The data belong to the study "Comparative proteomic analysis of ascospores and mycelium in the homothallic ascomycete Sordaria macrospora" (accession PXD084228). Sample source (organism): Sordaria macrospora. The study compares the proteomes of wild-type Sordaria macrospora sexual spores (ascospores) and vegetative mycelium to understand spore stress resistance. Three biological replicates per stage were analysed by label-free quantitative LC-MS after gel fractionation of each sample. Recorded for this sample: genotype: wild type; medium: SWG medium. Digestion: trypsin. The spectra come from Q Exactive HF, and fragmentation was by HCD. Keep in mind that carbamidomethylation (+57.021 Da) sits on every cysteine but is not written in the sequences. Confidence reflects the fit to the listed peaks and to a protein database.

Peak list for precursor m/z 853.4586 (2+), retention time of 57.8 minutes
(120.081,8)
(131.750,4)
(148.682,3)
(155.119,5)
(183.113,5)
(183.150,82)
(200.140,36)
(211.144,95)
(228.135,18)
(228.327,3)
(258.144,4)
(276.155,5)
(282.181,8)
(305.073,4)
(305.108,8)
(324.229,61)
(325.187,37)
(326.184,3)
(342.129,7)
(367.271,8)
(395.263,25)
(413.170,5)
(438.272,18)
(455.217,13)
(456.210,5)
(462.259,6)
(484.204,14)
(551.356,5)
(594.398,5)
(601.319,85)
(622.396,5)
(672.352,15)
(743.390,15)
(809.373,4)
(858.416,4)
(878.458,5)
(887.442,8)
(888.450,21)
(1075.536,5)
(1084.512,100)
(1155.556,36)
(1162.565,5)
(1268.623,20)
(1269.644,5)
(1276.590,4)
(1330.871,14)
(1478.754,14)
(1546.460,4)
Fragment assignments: 276.155 y2 | 601.319 y5 | 672.352 y6 | 743.390 y7 | 858.416 y8 | 1084.512 y10 | 1155.556 y11 | 1268.623 y12 | 1478.754 y14 | 228.135 b2 | 325.187 b3 | 438.272 b4 | 551.356 b5 | 622.396 b6 | 258.144 y2-18 | 200.140 a2 | 594.398 a6 | 183.150 int(LP-28) | 211.144 int(LP) | 282.181 int(LAP) | 324.229 int(LPL) | 342.129 int(PED) | 395.263 int(PLLA) | 413.170 int(APED) | 455.217 int(PLDE) | 484.204 int(PEDAA)
Interpretation: NLPLLAPEDAAPLDEK 0.99
Modified residues: none
Monoisotopic mass: 1704.8934 Da
Mass error: +5.4 ppm
Share of listed intensity explained: 84%
Protein's organism: Sordaria macrospora
Precursor neutral mass: 1704.903 Da
Stretches of unproven order: N1-L2, P7-E8, P12-D14, E15-K16